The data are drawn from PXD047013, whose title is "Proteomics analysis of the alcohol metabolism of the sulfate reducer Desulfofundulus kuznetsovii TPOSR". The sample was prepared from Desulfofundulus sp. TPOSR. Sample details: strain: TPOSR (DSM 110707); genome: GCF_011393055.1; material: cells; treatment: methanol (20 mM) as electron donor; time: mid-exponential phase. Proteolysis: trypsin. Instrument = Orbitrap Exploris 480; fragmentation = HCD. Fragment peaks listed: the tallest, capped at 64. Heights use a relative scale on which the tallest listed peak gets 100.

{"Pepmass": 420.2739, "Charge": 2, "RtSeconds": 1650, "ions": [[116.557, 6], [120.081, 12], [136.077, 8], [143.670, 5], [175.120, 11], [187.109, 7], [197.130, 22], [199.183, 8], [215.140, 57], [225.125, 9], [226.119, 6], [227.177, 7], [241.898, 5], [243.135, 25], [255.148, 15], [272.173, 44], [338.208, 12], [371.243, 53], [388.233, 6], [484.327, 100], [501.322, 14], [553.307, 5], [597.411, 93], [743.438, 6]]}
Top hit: LELIVPR
Certainty: 95%
Matched intensity: 85%
Bond coverage: 5 of 6
Neutral mass: 838.533 Da
Peptide ends: one end was not made by the enzyme
Order not fixed by the main ion series: L1-E2
What each peak is: y1 (175.120) | VP internal (197.130) | LI-CO internal (199.183) | a2 (215.140) | b2-H2O (225.125) | LI internal (227.177) | b2 (243.135) | y2-NH3 (255.148) | y2 (272.173) | b3-H2O (338.208) | y3 (371.243) | y4 (484.327) | y5 (597.411)